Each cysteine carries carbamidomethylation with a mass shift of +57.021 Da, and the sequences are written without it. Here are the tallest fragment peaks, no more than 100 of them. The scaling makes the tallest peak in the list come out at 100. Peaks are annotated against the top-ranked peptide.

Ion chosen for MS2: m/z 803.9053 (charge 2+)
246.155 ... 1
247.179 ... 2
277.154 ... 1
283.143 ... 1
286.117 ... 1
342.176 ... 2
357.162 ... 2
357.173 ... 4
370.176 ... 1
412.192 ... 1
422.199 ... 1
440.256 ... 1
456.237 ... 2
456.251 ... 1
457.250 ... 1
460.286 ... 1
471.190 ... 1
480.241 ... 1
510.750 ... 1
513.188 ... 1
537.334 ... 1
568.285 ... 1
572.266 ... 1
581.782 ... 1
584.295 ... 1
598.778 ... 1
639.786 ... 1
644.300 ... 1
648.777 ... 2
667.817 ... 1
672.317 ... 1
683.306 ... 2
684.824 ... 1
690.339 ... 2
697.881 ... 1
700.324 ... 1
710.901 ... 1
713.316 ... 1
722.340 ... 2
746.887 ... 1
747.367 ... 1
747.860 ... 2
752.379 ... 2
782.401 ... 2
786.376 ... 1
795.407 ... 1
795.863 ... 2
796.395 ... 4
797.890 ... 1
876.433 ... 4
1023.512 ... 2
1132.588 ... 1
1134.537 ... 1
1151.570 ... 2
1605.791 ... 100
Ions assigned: 460.286 is y_4 | 876.433 is y_8 | 1023.512 is y_9 +F | 1151.570 is y_10 +Q | 690.339 is y_12²⁺ +EV | 746.887 is y_13²⁺ +I | 357.173 is b_3 +NIE | 456.251 is b_4 +V | 584.295 is b_5 +Q | 1134.537 is y_10-NH3 | 722.340 is b_13-NH3²⁺ | 795.407 is prec-NH3²⁺
Proposed peptides: {"NIEVQFASEEANKK": "probable"}
Formula: C69H111N19O25 | Calculated mass: 1605.7999 Da | Error: -2.4 ppm | Matched intensity: 12% | Cleavages seen: 7 of 13 | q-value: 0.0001 | Species: Saccharomyces cerevisiae

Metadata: Species of origin: Saccharomyces cerevisiae. Conditions of this sample: strain: BY4741; material: isolated vacuoles; genotype: vps35 deletion; time: stationary phase. The digest was prepared with trypsin. MS used: timsTOF Pro.